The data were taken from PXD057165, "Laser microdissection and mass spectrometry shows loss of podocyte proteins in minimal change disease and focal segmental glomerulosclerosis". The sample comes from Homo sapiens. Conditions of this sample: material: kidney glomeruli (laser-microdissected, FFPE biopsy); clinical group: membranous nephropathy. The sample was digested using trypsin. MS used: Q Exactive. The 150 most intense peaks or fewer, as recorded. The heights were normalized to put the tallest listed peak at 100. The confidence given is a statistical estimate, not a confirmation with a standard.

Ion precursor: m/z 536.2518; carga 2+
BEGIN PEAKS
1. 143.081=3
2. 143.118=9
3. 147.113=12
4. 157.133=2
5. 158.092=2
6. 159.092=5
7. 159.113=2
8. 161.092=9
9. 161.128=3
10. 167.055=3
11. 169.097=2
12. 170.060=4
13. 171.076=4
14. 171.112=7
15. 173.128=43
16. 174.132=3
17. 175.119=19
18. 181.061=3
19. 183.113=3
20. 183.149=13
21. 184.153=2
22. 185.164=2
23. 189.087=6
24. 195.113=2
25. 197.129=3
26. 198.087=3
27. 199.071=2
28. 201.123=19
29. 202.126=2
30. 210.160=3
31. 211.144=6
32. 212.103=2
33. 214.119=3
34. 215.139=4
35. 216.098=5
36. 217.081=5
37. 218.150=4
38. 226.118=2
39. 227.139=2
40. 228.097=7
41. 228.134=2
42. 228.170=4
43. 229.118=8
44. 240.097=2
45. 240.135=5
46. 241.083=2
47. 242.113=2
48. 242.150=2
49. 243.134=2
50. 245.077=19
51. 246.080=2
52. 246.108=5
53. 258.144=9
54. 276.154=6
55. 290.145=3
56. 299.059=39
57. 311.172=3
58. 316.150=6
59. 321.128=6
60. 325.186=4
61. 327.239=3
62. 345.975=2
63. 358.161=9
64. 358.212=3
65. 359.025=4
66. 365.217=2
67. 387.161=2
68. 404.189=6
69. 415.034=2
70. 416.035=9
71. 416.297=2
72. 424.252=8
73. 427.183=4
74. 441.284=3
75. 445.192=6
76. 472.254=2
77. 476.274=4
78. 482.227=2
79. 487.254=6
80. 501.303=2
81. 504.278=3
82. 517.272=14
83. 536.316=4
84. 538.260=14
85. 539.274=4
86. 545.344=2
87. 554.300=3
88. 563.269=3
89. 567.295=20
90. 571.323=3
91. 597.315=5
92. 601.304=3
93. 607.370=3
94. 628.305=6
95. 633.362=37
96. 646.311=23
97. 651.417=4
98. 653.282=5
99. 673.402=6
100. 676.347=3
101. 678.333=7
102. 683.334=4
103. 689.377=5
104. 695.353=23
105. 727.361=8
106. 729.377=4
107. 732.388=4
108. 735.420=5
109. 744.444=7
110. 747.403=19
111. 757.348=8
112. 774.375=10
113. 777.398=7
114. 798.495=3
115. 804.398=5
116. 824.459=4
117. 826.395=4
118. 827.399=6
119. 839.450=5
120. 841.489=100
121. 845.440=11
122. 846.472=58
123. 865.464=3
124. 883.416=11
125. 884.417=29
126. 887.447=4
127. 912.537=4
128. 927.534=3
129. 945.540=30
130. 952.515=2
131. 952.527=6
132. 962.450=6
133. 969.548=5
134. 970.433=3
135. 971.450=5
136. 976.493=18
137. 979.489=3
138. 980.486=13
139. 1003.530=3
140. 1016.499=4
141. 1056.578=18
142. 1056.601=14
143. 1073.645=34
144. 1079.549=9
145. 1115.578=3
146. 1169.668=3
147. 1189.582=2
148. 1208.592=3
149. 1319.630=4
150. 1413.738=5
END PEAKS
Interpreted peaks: y1 = 147.113; y4 = 567.295; y5 = 695.353; y6 = 826.395; y7 = 883.416; b2 = 189.087; b3 = 246.108; y2-H2O = 228.170; y5-NH3 = 678.333; b2-H2O = 171.076; b3-H2O = 228.097; a2 = 161.092
Candidate: TSGMQFC(+71.04)VK, probability 40%